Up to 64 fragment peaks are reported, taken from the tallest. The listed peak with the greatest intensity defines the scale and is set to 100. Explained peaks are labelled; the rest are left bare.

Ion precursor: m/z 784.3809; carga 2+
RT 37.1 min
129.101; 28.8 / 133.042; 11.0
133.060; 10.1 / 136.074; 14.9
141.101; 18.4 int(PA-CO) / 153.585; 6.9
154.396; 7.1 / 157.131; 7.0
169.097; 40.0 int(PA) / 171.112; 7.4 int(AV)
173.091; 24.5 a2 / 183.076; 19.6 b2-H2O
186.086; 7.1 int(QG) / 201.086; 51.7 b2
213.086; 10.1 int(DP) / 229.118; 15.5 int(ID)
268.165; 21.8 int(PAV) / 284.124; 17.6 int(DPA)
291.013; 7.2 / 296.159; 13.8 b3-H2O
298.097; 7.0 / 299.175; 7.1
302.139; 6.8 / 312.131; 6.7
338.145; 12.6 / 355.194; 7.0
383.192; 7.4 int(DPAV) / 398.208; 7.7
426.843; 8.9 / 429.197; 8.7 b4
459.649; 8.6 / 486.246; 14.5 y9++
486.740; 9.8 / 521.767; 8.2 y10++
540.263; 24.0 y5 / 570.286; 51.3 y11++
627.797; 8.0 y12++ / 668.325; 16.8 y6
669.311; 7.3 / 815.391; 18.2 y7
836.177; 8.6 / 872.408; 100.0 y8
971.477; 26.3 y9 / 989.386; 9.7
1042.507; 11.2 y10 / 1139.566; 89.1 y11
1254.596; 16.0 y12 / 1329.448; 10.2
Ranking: {"EAIDPAVGFQGHNGR": "high"}
Mods: none; Calculated mass: 1566.7539 Da; Protein: Succinate--CoA ligase [ADP-forming] subunit beta (sucC, A0A0K2G945); Protein positions: 147-161; Organism: Nitrospira moscoviensis

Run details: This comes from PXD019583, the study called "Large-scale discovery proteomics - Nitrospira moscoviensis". The material is from Nitrospira moscoviensis. The proteins were cleaved with trypsin. Mass spectrometer used: Q Exactive.